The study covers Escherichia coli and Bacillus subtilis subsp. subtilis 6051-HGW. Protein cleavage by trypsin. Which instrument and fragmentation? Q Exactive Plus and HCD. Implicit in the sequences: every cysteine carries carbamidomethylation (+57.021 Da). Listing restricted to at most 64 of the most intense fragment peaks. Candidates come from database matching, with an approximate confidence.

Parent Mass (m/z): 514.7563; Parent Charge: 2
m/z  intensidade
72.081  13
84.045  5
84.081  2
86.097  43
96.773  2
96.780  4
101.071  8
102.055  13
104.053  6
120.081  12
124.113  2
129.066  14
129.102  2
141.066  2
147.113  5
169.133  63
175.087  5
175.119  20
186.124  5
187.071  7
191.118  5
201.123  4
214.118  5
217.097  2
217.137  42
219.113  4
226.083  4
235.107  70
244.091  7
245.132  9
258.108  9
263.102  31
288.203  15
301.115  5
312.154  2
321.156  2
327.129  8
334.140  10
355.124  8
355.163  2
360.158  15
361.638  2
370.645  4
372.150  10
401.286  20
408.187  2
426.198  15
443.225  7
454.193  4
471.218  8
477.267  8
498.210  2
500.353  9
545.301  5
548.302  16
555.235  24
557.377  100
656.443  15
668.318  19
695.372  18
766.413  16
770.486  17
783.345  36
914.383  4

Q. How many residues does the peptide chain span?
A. 10 amino acid residues.

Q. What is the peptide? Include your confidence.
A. DFAFAGSSVK (firm, 99%)

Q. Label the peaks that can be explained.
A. {"72.081": "immonium V", "84.081": "immonium K-NH3", "120.081": "immonium F", "129.102": "y1-H2O", "147.113": "y1", "235.107": "a2", "263.102": "b2", "334.140": "b3", "477.267": "y5", "548.302": "y6", "695.372": "y7", "766.413": "y8"}
Probably co-isolated: AGENVGVLLR (2+, m/z 514.30): b2 129.066, y1 175.119, b3 258.108, y2 288.203, b4 372.150, y3 401.286, b5 471.218, y4 500.353, y5 557.377, y6 656.443, y7 770.486